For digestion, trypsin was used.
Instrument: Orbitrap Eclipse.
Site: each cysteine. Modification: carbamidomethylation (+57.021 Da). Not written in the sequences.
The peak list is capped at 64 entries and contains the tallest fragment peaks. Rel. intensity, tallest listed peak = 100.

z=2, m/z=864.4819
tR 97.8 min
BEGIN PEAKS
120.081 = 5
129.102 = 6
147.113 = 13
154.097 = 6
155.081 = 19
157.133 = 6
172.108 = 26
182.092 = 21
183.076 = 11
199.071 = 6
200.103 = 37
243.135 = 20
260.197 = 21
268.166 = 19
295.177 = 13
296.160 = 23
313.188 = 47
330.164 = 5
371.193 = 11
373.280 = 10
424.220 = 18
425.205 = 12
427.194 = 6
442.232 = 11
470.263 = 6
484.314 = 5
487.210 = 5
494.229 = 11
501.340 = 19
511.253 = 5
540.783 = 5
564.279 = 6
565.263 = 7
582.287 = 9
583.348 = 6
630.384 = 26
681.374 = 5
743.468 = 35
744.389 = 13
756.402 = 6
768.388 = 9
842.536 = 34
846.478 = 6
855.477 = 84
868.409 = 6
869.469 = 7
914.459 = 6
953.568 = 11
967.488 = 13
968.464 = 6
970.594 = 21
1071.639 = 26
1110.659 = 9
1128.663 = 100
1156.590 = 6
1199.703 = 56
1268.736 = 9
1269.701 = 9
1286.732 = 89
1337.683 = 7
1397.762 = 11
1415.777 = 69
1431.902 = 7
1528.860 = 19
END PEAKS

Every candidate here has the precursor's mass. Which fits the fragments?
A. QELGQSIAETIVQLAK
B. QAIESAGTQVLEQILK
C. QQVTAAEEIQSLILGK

The peptide is QAIESAGTQVLEQILK (B).

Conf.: secure, 99%
Annotation: 129.102 (y1-H2O) | 147.113 (y1) | 172.108 (a2) | 182.092 (b2-H2O) | 183.076 (b2-NH3) | 200.103 (b2) | 243.135 (internal IE) | 260.197 (y2) | 295.177 (b3-H2O) | 296.160 (b3-NH3) | 313.188 (b3) | 330.164 (internal IES) | 371.193 (internal LEQ) | 373.280 (y3) | 424.220 (b4-H2O) | 425.205 (b4-NH3) | 442.232 (b4) | 470.263 (internal QVLE) | 484.314 (y4-NH3) | 501.340 (y4) | 511.253 (b5-H2O) | 582.287 (b6-H2O) | 630.384 (y5) | 743.468 (y6) | 842.536 (y7) | 855.477 (parent-H2O²⁺) | 868.409 (b9-H2O) | 953.568 (y8-NH3) | 967.488 (b10-H2O) | 968.464 (b10-NH3) | 970.594 (y8) | 1071.639 (y9) | 1110.659 (y10-H2O) | 1128.663 (y10) | 1199.703 (y11) | 1269.701 (y12-NH3) | 1286.732 (y12) | 1337.683 (b13-H2O) | 1397.762 (y13-H2O) | 1415.777 (y13) | 1528.860 (y14)